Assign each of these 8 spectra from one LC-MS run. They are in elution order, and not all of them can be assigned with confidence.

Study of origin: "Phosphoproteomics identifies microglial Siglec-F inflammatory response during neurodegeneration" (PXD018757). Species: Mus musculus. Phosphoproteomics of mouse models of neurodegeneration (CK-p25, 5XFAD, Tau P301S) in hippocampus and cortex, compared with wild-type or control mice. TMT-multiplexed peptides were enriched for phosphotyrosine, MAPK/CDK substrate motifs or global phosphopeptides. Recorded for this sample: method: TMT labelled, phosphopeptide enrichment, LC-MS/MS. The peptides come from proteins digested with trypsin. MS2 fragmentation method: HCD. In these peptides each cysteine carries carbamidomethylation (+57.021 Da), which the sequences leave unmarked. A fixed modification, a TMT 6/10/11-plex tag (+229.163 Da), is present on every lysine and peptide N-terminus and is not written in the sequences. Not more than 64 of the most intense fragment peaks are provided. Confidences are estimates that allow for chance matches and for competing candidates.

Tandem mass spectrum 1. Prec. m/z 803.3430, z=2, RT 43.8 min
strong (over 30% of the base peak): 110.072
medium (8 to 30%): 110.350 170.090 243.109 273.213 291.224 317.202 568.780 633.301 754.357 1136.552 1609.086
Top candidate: SRS[Phospho]FSSSADEHS (confidence 0.25) / SRSFS[Phospho]SSADEHS (confidence 0.20) / SRSFSS[Phospho]SADEHS (confidence 0.20) / SRSFSSS[Phospho]ADEHS (confidence 0.20)
The peaks do not settle the modification site.
Fragment matches for the leading candidate:
ion	m/z
y2	243.109
b1	317.202
b9-H3PO4	1136.552
b9-H3PO4++	568.780
b10-H3PO4++	633.301
precursor-H3PO4++	754.357
imm H	110.072

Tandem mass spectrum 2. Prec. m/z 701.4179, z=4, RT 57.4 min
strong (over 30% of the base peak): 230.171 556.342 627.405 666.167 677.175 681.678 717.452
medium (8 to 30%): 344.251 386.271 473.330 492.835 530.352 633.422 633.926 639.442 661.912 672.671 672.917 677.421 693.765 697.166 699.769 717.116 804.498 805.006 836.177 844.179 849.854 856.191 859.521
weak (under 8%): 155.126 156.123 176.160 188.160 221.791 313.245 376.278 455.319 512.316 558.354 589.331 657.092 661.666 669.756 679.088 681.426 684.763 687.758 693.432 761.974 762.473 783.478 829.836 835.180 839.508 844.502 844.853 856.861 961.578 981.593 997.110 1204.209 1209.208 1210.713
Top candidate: RTS[Phospho]PSKPSSAPALKPGPK (confidence 0.50) / RTSPSKPSS[Phospho]APALKPGPK (confidence 0.20) / RTSPSKPS[Phospho]SAPALKPGPK (confidence 0.15) / RTSPS[Phospho]KPSSAPALKPGPK (confidence 0.10)
The peaks do not settle the modification site.
Fragment matches for the leading candidate:
ion	m/z
y1	376.278
y2	473.330
y3	530.352
y4	627.405
y5++	492.835
y8++	633.422
y12++	804.498
y14+++	684.763
y15+++	717.116
b1	386.271
y2-H2O	455.319
b3-H3PO4	556.342
b6-H2O++	589.331
precursor-NH3++++	697.166
PALK internal	639.442
cleaved tag	230.171
y8++ isotope	633.926
y12++ isotope	805.006

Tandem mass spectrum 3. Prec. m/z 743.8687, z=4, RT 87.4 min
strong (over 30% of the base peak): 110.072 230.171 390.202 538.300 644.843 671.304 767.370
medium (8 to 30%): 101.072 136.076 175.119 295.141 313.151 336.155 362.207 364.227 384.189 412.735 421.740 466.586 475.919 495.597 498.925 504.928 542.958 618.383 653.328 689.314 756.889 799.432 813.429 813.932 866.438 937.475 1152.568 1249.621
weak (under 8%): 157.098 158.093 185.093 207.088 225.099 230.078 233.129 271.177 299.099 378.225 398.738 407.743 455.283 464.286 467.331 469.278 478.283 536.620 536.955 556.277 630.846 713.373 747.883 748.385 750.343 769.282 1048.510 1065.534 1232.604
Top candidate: CPS[Phospho]DPYKHSLPSQAVNDSYLR (confidence 0.99)
Cleavages seen: 11 of 20
Fragment matches:
ion	m/z
y1	175.119
y4	538.300
y5	653.328
y6	767.370
y6++	384.189
y7	866.438
y8	937.475
y9	1065.534
y10	1152.568
y11	1249.621
b1	390.202
b4	769.282
y1-NH3	158.093
y2-NH3	271.177
y6-NH3	750.343
y9-NH3	1048.510
y11-NH3	1232.604
b3-H3PO4	556.277
b4-H3PO4	671.304
b7-H3PO4++	644.843
b8-H3PO4++	713.373
b9-H3PO4++	756.889
b10-H3PO4++	813.429
a1	362.207
PS-CO internal	157.098
PS internal	185.093
HS-H2O internal	207.088
HS internal	225.099
ND internal	230.078
PSQ-H2O internal	295.141
PSQ internal	313.151
PYK internal	618.383
imm Q	101.072
imm H	110.072
imm Y	136.076
cleaved tag	230.171
b10-H3PO4++ isotope	813.932

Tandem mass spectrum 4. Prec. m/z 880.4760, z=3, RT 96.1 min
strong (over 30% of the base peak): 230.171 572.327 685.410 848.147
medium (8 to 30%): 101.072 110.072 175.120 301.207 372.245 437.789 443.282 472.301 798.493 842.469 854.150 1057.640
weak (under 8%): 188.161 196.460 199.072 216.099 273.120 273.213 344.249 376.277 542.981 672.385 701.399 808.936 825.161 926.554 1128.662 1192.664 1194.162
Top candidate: AAAELLQSQGSQAGGS[Phospho]QTLKR (confidence 0.65) / AAAELLQSQGSQAGGSQT[Phospho]LKR (confidence 0.35)
The peaks do not settle the modification site.
Fragment matches for the leading candidate:
ion	m/z
y1	175.120
y5++	437.789
b1	301.207
b2	372.245
b3	443.282
b4	572.327
b5	685.410
b6	798.493
b7	926.554
y6-H3PO4++	472.301
y8-H3PO4	1057.640
y9-H3PO4	1128.662
y11-H3PO4++	672.385
a1	273.213
a2	344.249
QS internal	216.099
SQG internal	273.120
imm Q	101.072
cleaved tag	230.171

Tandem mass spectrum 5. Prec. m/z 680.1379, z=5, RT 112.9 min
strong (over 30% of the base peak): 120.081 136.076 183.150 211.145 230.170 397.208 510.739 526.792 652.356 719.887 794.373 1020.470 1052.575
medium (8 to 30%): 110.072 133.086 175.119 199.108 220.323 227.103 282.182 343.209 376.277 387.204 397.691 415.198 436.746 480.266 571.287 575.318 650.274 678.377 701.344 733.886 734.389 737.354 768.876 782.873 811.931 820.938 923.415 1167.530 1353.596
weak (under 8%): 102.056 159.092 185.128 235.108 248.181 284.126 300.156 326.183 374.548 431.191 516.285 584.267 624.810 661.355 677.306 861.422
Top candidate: YREPPPT[Phospho]PPGYVGIPIADFPEGPCHPAR (confidence 0.99)
Cleavages seen: 13 of 27
Fragment matches:
ion	m/z
y1	175.119
y3	343.209
y4	480.266
y6	737.354
y7	794.373
y7++	397.691
y8	923.415
y9	1020.470
y9++	510.739
y10	1167.530
y10++	584.267
y12	1353.596
y12++	677.306
b3	678.377
b5++	436.746
b10++	701.344
b11++	782.873
y3-NH3	326.183
b3-NH3	661.355
b7-H3PO4	1052.575
b7-H3PO4++	526.792
b8-H3PO4++	575.318
b10-H3PO4++	652.356
b11-H3PO4++	733.886
b13-H3PO4++	811.931
IP-CO internal	183.150
IA internal	185.128
EP-CO internal	199.108
IP internal	211.145
EP internal	227.103
PIA internal	282.182
PEG internal	284.126
IAD internal	300.156
PIAD internal	397.208
PPGY internal	415.198
ADFP internal	431.191
PPGYVG internal	571.287
imm E	102.056
imm H	110.072
imm F	120.081
imm Y	136.076
cleaved tag	230.170
b11-H3PO4++ isotope	734.389

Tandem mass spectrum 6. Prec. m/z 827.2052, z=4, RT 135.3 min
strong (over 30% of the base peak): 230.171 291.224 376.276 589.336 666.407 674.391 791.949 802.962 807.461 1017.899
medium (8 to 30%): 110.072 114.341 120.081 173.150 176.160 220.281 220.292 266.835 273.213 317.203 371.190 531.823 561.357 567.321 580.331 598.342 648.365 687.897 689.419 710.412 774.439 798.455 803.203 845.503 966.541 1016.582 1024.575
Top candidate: GKFTTS[Phospho]DVAAIETDKEGVQNAK (confidence 0.35) / GKFT[Phospho]TSDVAAIETDKEGVQNAK (confidence 0.30) / GKFTT[Phospho]SDVAAIETDKEGVQNAK (confidence 0.25)
The peaks do not settle the modification site.
Fragment matches for the leading candidate:
ion	m/z
y1	376.276
y3	561.357
y4	689.419
y6	845.503
y8++	666.407
y10++	774.439
y14++	966.541
b6-H3PO4++	531.823
b7-H3PO4++	589.336
b9-H3PO4++	674.391
imm F	120.081
cleaved tag	230.171

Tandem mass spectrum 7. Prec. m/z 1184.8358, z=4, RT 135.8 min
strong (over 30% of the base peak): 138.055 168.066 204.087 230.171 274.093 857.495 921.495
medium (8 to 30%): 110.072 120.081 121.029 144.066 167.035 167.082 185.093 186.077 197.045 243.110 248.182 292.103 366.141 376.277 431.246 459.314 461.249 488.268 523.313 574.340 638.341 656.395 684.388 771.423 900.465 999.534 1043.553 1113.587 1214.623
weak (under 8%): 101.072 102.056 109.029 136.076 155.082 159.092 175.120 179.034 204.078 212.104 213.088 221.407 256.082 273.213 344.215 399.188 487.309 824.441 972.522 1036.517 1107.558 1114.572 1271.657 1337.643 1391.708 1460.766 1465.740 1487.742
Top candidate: NSGPVSEVNTGFS[Phospho]PEVKEELNGSFLNQTEADPSVDM[Oxidation]K (confidence 0.90) / NSGPVSEVNTGFSPEVKEELNGS[Phospho]FLNQTEADPSVDM[Oxidation]K (confidence 0.05)
The peaks do not settle the modification site.
Cleavages seen: 18 of 36
Fragment matches for the leading candidate:
ion	m/z
y1	376.277
y2	523.313
y3	638.341
y5	824.441
y6	921.495
y6++	461.249
y7	1036.517
y8	1107.558
y10	1337.643
b1	344.215
b2	431.246
b3	488.268
b5	684.388
b6	771.423
b7	900.465
b8	999.534
b9	1113.587
b10	1214.623
b11	1271.657
y2-CH4SO	459.314
y3-CH4SO	574.340
y6-CH4SO	857.495
y7-CH4SO	972.522
b13-H3PO4	1487.742
a5	656.395
DPSV internal	399.188
imm Q	101.072
imm E	102.056
imm F	120.081
cleaved tag	230.171

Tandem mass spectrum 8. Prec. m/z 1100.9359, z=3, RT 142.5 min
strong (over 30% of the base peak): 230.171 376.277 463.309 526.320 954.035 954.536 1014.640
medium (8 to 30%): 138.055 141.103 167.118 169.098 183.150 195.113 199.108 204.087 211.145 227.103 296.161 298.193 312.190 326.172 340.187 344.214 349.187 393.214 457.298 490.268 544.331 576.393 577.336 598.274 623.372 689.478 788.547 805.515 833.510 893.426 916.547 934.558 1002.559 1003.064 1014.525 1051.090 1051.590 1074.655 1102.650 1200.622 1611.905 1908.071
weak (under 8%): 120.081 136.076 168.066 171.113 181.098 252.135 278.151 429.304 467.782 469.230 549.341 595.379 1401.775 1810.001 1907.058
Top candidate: NLS[Phospho]PPLTPAPPPPTPLEEEPEVLLSK (confidence 0.98)
Cleavages seen: 14 of 25
Fragment matches:
ion	m/z
y1	376.277
y2	463.309
y3	576.393
y4	689.478
y5	788.547
y7	1014.640
y10	1401.775
y12	1611.905
y14	1810.001
y15	1907.058
y15++	954.035
y16++	1002.559
y17++	1051.090
b1	344.214
b2	457.298
b9	1200.622
b3-H3PO4	526.320
b4-H3PO4	623.372
b6-H3PO4	833.510
b7-H3PO4	934.558
b7-H2O	1014.525
b9-H3PO4	1102.650
a2	429.304
PA-CO internal	141.103
PP-CO internal	167.118
PA internal	169.098
TP-CO internal	171.113
TP-H2O internal	181.098
PL-CO internal	183.150
PP internal	195.113
TP internal	199.108
PL internal	211.145
EP internal	227.103
PPT-H2O internal	278.151
PPT internal	296.161
PLT internal	312.190
PEV internal	326.172
PLE internal	340.187
PPPT internal	393.214
PLEE internal	469.230
PPPPT internal	490.268
PPLTPA internal	577.336
PLEEE internal	598.274
cleaved tag	230.171
y15++ isotope	954.536
y16++ isotope	1003.064
y17++ isotope	1051.590
y15 isotope	1908.071